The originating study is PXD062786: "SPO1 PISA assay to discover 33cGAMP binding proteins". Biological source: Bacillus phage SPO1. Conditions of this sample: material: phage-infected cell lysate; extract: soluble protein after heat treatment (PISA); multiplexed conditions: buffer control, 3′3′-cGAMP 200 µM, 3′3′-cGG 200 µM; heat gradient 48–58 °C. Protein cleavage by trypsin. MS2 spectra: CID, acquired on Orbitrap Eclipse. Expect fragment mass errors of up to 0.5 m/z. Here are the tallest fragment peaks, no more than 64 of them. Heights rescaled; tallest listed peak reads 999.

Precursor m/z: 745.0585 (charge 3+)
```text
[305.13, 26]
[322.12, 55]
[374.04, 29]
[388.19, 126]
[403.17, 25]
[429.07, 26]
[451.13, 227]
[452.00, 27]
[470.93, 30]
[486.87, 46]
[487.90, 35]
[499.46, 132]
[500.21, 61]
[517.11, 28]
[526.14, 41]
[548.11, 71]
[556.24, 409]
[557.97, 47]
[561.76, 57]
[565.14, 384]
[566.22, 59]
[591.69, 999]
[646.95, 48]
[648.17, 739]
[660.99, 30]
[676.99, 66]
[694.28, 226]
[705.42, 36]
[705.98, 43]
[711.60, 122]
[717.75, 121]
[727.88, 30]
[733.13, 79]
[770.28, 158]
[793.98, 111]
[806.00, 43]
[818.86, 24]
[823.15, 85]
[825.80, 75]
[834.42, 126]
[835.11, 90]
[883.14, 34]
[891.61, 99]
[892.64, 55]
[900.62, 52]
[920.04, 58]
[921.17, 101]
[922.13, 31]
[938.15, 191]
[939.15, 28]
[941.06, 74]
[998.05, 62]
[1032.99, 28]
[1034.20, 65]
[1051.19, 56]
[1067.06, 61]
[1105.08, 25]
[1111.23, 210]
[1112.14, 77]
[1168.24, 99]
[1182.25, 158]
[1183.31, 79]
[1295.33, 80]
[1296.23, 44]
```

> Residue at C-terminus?
Lysine [K].

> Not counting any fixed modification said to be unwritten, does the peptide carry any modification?
Yes (a TMTpro tag on the N-terminus, oxidation on M4 and a TMTpro tag on K14).

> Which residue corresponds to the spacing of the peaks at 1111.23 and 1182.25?
Peak-to-peak difference 71.02; matches alanine (A), residue mass 71.04.

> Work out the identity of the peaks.
  451.13 y1+
  565.14 y2+
  694.28 y3+
  823.15 y4+
  938.15 y5+
  1051.19 y6+
  526.14 y6++
  561.76 y7++
  941.06 b5+
  499.46 b6++
  1111.23 b7+
  556.24 b7++
  1182.25 b8+
  591.69 b8++
  1295.33 b9+
  648.17 b9++
  770.28 b11++
  834.42 b12++
  891.61 b13++
  921.17 y5-NH3+
  1034.20 y6-NH3+
  711.60 y10-NH3++ or y10-H2O++
  793.98 b4+ or y11++
  452.00 y1+ isotope
  566.22 y2+ isotope
  922.13 y5-NH3+ isotope
  939.15 y5+ isotope
  1112.14 b7+ isotope
  1183.31 b8+ isotope
  1296.23 b9+ isotope

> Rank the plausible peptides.
[+304.2071]-DNLM[+15.9949]FGLALDEENK[+304.2071]
Chance of being right: 0.99

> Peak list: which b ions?
b5, b6, b7, b8, b9, b11, b12 and b13.

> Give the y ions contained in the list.
y1, y2, y3, y4, y5, y6 and y7.